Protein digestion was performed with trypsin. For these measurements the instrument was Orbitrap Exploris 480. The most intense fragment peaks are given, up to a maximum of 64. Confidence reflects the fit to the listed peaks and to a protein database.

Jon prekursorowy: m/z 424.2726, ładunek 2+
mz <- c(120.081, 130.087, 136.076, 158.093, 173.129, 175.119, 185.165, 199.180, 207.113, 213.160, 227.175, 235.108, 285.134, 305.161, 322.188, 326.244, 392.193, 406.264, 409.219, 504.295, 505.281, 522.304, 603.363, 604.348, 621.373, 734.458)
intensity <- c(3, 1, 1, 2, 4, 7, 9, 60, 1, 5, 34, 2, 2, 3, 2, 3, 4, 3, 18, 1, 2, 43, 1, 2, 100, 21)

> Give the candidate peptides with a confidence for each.
LLVLSFR
Confidence: 99%
Close rivals: -

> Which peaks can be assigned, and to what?
F immonium = 120.081 | y1-NH3 = 158.093 | y1 = 175.119 | LV-CO internal = 185.165 | a2 = 199.180 | SF-CO internal = 207.113 | LV internal = 213.160 | b2 = 227.175 | SF internal = 235.108 | y2-NH3 = 305.161 | y2 = 322.188 | b3 = 326.244 | y3-NH3 = 392.193 | y3 = 409.219 | y4-H2O = 504.295 | y4-NH3 = 505.281 | y4 = 522.304 | y5-H2O = 603.363 | y5-NH3 = 604.348 | y5 = 621.373 | y6 = 734.458

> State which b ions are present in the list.
b2 and b3.

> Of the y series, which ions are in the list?
y1, y2, y3, y4, y5 and y6.